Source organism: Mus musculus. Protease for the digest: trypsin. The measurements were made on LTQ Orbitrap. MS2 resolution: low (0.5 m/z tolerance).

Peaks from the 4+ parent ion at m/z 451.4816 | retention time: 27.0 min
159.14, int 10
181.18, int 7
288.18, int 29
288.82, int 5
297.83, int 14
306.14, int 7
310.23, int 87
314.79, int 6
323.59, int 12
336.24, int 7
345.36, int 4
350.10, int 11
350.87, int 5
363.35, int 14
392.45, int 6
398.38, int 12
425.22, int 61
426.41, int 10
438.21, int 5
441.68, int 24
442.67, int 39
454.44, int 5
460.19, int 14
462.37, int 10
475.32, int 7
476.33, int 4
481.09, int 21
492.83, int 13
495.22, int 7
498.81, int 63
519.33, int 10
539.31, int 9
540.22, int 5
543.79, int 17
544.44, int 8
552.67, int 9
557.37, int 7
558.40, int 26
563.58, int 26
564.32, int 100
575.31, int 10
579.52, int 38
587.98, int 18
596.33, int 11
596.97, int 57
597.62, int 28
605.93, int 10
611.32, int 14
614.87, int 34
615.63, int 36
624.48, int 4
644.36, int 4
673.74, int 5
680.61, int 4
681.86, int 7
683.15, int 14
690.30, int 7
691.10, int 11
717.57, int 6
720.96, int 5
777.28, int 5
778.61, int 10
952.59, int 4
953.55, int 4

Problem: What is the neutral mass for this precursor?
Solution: 1801.897 Da, the result of (m/z minus 1.00728) times 4.

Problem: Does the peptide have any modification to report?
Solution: Yes, it has a heavy SILAC label on K2, a heavy SILAC label on K8 and a heavy SILAC label on R15.

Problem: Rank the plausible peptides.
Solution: IK[Label:13C(6)]DPDAAK[Label:13C(6)]PEDWDER[Label:13C(6)]
Conf.: 99%

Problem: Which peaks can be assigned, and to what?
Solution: 564.32 (y14(3+)), 310.23 (y2), 498.81 (b13(3+)), 425.22 (y3), 596.97 (b11(2+)), 579.52 (y9(2+)), 614.87 (y10(2+)), 288.18 (b5(2+)), 481.09 (y12(3+)), 587.98 (b11-H2O(2+)), 543.79 (y8(2+)), 460.19 (b4 or b12(3+)), 363.35 (b3), 611.32 (y4), 398.38 (b11(3+)), 575.31 (b5), 159.14 (immonium W), 519.33 (y13(3+)), 778.61 (y13(2+)), 605.93 (y10-H2O(2+)), 539.31 (b10(2+)), 557.37 (b5-H2O), 181.18 (y1), 306.14 (y4(2+)), 720.96 (y12(2+))